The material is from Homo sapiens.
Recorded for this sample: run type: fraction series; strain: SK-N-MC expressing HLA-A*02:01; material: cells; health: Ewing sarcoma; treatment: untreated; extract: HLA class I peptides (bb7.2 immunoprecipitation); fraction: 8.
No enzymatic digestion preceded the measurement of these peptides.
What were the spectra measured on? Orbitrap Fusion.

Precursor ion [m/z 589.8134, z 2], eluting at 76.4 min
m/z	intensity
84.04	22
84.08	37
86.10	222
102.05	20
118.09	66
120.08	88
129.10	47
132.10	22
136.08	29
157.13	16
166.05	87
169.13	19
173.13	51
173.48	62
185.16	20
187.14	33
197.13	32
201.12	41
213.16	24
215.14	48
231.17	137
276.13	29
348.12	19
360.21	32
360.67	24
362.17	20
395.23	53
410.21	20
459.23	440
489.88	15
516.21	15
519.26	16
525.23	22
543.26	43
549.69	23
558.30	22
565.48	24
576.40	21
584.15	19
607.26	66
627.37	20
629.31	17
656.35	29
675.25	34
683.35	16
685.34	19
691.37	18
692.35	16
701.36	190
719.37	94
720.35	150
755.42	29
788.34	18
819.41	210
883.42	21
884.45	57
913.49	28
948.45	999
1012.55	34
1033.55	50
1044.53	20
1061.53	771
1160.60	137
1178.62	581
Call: KM(+15.99)AEMLVELV
Confidence: fair, 80%
Close rivals: KMAEM(+15.99)LVELV, speculative, 20%
The fragments leave the site open.
Observed mass: 1177.612 Da
Explained peaks (first sequence):
m/z 84.04: immonium E-H2O
m/z 84.08: immonium K-NH3
m/z 86.10: immonium L/I
m/z 102.05: immonium E
m/z 118.09: y1
m/z 213.16: y2-H2O
m/z 231.17: y2
m/z 276.13: b2
m/z 348.12: internal-M(+15.99)AE
m/z 360.21: y3
m/z 360.67: b6^2
m/z 410.21: b7^2
m/z 543.26: b5-CH4SO
m/z 607.26: b5
m/z 656.35: b6-CH4SO
m/z 692.35: a6
m/z 720.35: b6
m/z 755.42: b7-CH4SO
m/z 819.41: b7
m/z 884.45: b8-CH4SO
m/z 948.45: b8
m/z 1033.55: a9
m/z 1061.53: b9
m/z 1178.62: p